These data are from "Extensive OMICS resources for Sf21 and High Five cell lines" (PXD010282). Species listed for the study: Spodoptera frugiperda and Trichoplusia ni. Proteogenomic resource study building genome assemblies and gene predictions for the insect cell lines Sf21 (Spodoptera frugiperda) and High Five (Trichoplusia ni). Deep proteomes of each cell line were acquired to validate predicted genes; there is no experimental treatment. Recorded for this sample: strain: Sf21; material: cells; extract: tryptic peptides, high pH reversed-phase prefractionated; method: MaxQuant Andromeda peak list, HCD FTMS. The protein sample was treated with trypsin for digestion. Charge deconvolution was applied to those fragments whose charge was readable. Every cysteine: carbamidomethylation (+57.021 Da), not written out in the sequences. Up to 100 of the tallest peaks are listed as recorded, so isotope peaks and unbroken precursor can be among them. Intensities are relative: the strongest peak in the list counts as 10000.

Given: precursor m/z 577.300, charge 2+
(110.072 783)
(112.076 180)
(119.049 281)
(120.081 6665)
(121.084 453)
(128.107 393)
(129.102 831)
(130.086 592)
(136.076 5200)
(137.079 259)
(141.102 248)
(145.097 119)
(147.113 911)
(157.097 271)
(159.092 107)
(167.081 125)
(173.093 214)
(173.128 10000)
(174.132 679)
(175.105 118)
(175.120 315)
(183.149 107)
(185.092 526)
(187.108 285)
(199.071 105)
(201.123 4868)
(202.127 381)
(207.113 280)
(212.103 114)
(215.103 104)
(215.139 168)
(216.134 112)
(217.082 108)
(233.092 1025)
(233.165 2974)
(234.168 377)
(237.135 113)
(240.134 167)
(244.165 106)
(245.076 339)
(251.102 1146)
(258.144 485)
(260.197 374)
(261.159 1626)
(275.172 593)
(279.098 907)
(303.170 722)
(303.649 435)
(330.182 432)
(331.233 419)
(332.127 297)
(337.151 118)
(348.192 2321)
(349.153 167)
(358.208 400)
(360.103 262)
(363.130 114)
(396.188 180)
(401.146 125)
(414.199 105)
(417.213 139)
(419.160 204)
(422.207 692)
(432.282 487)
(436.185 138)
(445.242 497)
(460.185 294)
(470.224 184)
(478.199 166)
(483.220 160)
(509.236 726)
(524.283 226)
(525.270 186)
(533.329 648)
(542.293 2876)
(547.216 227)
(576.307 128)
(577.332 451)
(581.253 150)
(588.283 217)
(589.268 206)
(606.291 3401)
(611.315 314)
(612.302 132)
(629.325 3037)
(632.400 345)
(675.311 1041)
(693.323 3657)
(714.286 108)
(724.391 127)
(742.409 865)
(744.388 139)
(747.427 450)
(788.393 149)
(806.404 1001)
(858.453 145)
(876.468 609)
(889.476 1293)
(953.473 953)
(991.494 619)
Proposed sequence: SIFLSPSM[Oxidation]QK, 0.99
Formula: C51H84N12O16S; Calculated mass: 1152.5849 Da; Bond coverage: 8 of 9; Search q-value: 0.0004; Observed mass: 1152.585 Da; Residues whose order the peaks leave open: S1-I2
Peak identities: a2 (173.128) | Imm-F (120.081) | b2 (201.123) | y6 (693.323) | y5 (606.291) | y6-CH4SO (629.325) | int(IF-CO) (233.165) | y5-CH4SO (542.293) | b3 (348.192) | int(IF) (261.159) | y8-CH4SO (889.476) | y6-H2O (675.311) | y7 (806.404) | y8 (953.473) | y1 (147.113) | y7-CH4SO (742.409) | y1-H2O (129.102) | y4 (509.236) | y3 (422.207) | a2 iso1 (174.132) | y2 (275.172) | y1-NH3 (130.086) | int(SP) (185.092) | y4-CH4SO (445.242) | y2-NH3 (258.144) | Imm-F iso1 (121.084) | y5^2 (303.649) | b3-H2O (330.182) | y3-CH4SO (358.208) | b2 iso1 (202.127) | int(IF-CO) iso1 (234.168) | int(PSM[Oxidation]) (332.127) | int(PSM[Oxidation]Q) (460.185) | int(SP-CO) (157.097) | y5-H2O (588.283) | y5-NH3 (589.268) | int(SPSM[Oxidation]) (419.160) | y9-NH3^2 (525.270) | y7-H2O (788.393) | int(SP-H2O) (167.081)